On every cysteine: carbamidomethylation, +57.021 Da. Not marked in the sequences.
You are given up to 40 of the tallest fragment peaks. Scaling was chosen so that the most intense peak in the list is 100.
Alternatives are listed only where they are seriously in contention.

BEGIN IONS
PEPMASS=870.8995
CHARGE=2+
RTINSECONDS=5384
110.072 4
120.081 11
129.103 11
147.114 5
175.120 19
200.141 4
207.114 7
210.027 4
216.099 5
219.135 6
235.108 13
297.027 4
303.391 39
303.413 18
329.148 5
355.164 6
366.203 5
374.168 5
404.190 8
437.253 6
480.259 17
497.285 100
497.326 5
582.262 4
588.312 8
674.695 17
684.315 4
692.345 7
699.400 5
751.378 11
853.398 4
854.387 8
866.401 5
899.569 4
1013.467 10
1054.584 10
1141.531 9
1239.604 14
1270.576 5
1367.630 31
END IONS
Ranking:
1. ASNTPEQFDYAINDR | near certain, 99%
PTMs: none
Elemental formula: C74H109N21O28
Calculated mass: 1739.7751 Da
Precursor error: +5.4 ppm
Backbone bonds with an ion: 9 of 14
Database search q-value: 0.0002
Protein: ATPase family AAA domain-containing protein 3A homolog (bor, Q9VEX6)
Residues: 458-472
Taxon: Drosophila melanogaster
Cleavage: one end was not made by the enzyme
Order taken from the database: A1-T4, A11-I12, N13-D14
Marked peaks: y1 (175.120); y3 (404.190); y5 (588.312); y6 (751.378); y7 (866.401); y8 (1013.467); y9 (1141.531); y10 (1270.576); y11 (1367.630); y11++ (684.315); b4 (374.168); internal PEQ (355.164); Imm-F (120.081)

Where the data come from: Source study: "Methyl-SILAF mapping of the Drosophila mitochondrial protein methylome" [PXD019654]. The sample material stems from Drosophila melanogaster. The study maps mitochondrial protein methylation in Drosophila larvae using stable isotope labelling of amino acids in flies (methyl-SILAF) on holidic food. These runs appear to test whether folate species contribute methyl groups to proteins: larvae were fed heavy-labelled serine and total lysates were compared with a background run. The protease used was trypsin. Tandem mass spectra were obtained by HCD.